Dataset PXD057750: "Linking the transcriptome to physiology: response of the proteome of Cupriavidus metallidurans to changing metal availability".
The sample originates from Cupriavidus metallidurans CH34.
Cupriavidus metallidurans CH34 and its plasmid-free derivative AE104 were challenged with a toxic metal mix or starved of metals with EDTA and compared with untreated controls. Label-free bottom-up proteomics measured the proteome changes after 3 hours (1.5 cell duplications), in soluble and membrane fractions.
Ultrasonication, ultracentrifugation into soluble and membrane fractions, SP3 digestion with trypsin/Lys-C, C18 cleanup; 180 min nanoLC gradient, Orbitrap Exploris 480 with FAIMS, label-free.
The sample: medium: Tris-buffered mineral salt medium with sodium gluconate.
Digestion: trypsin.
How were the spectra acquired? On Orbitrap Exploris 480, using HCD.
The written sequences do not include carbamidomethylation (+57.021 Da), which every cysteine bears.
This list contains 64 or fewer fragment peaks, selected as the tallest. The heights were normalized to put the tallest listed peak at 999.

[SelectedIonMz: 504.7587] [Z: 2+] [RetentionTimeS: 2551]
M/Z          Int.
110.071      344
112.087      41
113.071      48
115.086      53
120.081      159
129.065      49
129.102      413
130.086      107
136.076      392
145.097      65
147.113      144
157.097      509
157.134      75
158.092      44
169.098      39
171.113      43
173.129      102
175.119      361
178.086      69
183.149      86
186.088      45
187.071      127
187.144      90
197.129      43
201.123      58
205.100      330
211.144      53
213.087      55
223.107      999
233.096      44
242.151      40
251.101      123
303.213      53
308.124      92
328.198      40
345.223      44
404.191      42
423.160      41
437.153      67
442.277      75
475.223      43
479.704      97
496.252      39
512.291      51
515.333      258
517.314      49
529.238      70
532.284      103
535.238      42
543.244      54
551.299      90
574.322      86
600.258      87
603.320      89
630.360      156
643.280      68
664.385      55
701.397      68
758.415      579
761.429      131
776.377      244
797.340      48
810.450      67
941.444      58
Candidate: SYGADGLAVR, confident
PTMs: none
Formula: C43H69N13O15
Theoretical neutral mass: 1007.5036 Da
Precursor error: -0.8 ppm
Explained intensity: 40%
Bond coverage: 6 of 9
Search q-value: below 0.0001
Observed mass: 1007.503 Da
Residues whose order the peaks leave open: S1-Y2, G6-L7, A8-V9
Fragment annotation: imm. R-NH3 112.087; imm. Y 136.076; y1-NH3 158.092; y1 175.119; a2 223.107; b2-H2O 233.096; GLA internal 242.151; b2 251.101; b3 308.124; y3-NH3 328.198; y3 345.223; parent-NH3++ 496.252; y5 515.333; y6 630.360; y7 701.397; y8 758.415